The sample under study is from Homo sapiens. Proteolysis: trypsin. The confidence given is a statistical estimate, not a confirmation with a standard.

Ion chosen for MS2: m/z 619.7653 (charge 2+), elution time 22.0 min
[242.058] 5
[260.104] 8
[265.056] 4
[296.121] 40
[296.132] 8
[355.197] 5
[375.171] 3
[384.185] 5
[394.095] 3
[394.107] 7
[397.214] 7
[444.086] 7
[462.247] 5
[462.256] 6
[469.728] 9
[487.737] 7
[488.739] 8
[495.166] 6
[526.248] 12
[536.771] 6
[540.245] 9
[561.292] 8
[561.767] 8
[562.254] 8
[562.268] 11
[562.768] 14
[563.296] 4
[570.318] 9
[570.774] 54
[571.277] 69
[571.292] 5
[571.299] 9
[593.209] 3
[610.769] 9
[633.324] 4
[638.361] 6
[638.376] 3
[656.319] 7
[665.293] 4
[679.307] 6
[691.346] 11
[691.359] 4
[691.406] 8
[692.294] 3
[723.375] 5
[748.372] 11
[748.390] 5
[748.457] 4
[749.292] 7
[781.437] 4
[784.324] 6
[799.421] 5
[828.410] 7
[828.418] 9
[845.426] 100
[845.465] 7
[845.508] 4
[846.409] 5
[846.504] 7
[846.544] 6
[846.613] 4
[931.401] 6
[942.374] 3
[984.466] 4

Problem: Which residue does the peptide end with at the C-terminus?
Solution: Arginine (R).

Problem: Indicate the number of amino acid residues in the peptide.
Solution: 10 residues long.

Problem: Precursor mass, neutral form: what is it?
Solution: Neutral mass: 1237.516 Da; formula: (m/z − 1.00728) × 2.

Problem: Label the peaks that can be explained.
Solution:
265.056	b2
296.121	b3-H3PO4
384.185	internal PGQT
394.107	b3
462.247	y3
487.737	y8++
563.296	y4
570.774	parent-H3PO4++
571.277	parent-H3PO4++ isotope
610.769	parent-H2O++
679.307	b7-H3PO4
691.346	y5
748.372	y6
828.410	y7-NH3
845.426	y7

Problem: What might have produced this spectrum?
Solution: S[+79.9663]PEPGQTWTR
Confidence: very high

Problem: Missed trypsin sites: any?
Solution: None present.

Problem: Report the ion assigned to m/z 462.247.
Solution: m/z 462.247 represents y3, namely the last 3 residues (WTR), charge 1+.

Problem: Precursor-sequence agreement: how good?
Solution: Error in ppm: +2.6 (calculated m/z 619.7637).